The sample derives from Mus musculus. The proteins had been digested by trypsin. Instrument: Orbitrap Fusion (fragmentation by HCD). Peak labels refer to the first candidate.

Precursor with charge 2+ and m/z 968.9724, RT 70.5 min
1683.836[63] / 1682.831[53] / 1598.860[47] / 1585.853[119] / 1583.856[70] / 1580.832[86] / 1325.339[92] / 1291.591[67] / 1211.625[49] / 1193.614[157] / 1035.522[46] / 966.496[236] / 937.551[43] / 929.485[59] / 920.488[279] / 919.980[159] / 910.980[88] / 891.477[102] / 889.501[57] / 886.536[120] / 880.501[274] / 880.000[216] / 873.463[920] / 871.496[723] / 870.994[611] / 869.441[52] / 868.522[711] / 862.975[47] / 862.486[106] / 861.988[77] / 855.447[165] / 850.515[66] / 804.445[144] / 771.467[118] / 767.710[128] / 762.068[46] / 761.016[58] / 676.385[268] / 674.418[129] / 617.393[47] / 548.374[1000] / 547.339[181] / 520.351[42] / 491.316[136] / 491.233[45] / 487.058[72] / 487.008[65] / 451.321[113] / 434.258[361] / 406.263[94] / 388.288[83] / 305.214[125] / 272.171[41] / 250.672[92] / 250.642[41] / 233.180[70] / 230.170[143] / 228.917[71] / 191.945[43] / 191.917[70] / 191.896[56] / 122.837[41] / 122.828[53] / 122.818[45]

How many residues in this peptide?
Its length is 11 residues.

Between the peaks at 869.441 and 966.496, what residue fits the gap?
That is a gap of 97.055, so it matches proline (P) (residue mass 97.053).

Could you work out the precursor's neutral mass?
Result 1935.930 Da; calc: (m/z − 1.00728) × 2.

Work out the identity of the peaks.
intact tag 305.214
a1+ 406.263
b1+ 434.258
y1+ 451.321
b2+ 547.339
y2+ 548.374
y3-H3PO4+ 617.393
y4-H3PO4+ 674.418
b3+ 676.385
y5-H3PO4+ 771.467
b4+ 804.445
y6-H3PO4+ 868.522
y5+ 869.441
b5-H3PO4+ 873.463
prec-H3PO4++ 919.980
prec-H3PO4++ M+1 920.488
y6+ 966.496
y7-H3PO4+ 1035.522
b9-H3PO4+ 1291.591

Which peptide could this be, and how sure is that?
1) [TMTpro]-EIEQS[Phospho]PPGS[Phospho]PK[TMTpro] | high, 99%

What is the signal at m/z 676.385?
You are looking at b3+ at m/z 676.385, which corresponds to the first 3 residues (EIE), charge 1+.